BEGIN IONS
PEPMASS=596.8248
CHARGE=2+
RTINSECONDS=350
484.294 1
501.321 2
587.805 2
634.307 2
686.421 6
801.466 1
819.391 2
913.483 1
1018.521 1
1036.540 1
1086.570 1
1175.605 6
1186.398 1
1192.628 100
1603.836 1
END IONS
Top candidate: YVEDGKGIRR (90%)
Precursor error: -0.8 ppm
Explained intensity: 89%
Cleavages seen: 4 of 9
Species: Homo sapiens
Precursor neutral mass: 1191.635 Da
Order taken from the database: Y1-E3, G5-K6, G7-R9
Peak identities: y(4)-NH3 = 484.29 | y(4) = 501.32 | prec-H2O 2+ = 587.81 | y(6) = 686.42 | y(7) = 801.47 | y(8)-NH3 = 913.48 | b(9) = 1018.52 | prec = 1192.63

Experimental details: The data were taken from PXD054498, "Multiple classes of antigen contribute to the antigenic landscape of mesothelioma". Material from Homo sapiens was analysed. Keep in mind that nobody digested this sample with a protease before measuring it. Acquired on Bruker Daltonics timsTOF series.